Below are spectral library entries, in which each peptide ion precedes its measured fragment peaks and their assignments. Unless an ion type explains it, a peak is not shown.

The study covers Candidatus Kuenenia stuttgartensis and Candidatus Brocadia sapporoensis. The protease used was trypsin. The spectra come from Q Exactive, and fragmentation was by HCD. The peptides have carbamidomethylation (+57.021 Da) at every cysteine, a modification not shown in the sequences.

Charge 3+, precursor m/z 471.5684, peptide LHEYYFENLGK
102.056 11 imm E
110.072 21 imm H
120.081 100 imm F
129.103 34 y_1-H2O
130.087 10 y_1-NH3
136.076 69 imm Y
147.113 16 y_1
186.124 7 y_2-H2O
200.141 7 internal NL-CO
204.135 23 y_2
223.156 3 a_2
226.084 4 internal EN-H2O
228.136 8 internal NL
244.094 7 internal EN
249.125 4 internal FE-CO
251.151 24 b_2
267.109 5 internal HE
277.119 4 internal FE
317.222 9 y_3
380.194 30 b_3
391.161 5 internal FEN
414.234 3 y_4-NH3
431.263 8 y_4
515.263 5 a_4
542.294 6 y_5-H2O
543.256 15 b_4
560.306 14 y_5
678.329 4 a_5
706.318 5 b_5
ID confidence: 0.99

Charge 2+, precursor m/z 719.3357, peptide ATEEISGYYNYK
102.056 44 imm E
129.103 49 y_1-H2O
130.087 21 y_1-NH3
136.076 100 imm Y
145.098 42 a_2
147.113 35 y_1
155.082 74 b_2-H2O
173.093 40 b_2
173.129 10 internal IS-CO
201.124 9 internal IS
203.103 17 internal TE-CO
213.088 18 internal TE-H2O
215.140 10 internal EI-CO
231.098 38 internal TE
240.136 9 internal ISG-H2O
241.082 31 internal EE-H2O
243.135 8 internal EI
250.120 12 internal YN-CO
258.145 15 internal ISG
259.096 49 internal EE
278.115 25 internal YN
284.125 52 b_3-H2O
302.136 15 b_3
308.126 21 internal SGY
310.177 32 y_2
360.143 18 internal TEE
407.194 23 y_3-NH3
413.167 18 b_4-H2O
424.221 42 y_3
431.177 23 b_4
441.179 14 internal YYN
587.285 33 y_4
807.371 27 y_6
877.380 9 y_7-NH3
894.403 65 y_7
1007.484 21 y_8
1136.540 10 y_9
ID confidence: 0.99

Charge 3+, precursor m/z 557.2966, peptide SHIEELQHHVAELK
129.103 74 y_1-H2O
130.087 35 y_1-NH3
147.113 45 y_1
197.104 16 a_2
207.089 6 b_2-H2O
225.099 100 b_2
242.187 6 y_2-H2O
260.198 32 y_2
338.184 22 b_3
371.194 6 internal ELQ
372.179 9 internal IEE
437.217 7 internal HVAE
460.279 9 y_4
559.350 9 y_5
596.268 10 b_5
696.409 12 y_6
705.848 5 b_12^2
709.355 6 b_6
723.391 7 y_12^2
833.472 9 y_7
837.409 5 b_7
ID confidence: 0.99

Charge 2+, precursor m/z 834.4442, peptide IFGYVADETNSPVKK
120.081 25 imm F
129.103 20 y_1-H2O
130.086 6 y_1-NH3
136.076 100 imm Y
147.113 7 y_1
233.166 33 a_2
261.160 19 b_2
275.209 6 y_2
318.183 27 b_3
320.161 7 internal GYV
325.225 5 internal PVK
368.162 14 internal FGY
471.331 15 y_4
773.459 7 y_7
902.502 8 y_8
1017.527 11 y_9
1088.561 30 y_10
1187.633 15 y_11
1276.599 26 b_12-H2O
1407.714 11 y_13
ID confidence: 0.90

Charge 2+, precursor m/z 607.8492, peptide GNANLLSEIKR
84.045 13 imm E-H2O
84.082 35 imm K-NH3
86.097 100 imm L/I
87.056 9 imm N
102.056 11 imm E
155.046 5 b_2-NH3
172.072 24 b_2
175.120 23 y_1
243.110 7 b_3
340.126 5 b_4-NH3
632.376 23 y_5
745.459 25 y_6
858.545 10 y_7
ID confidence: 0.99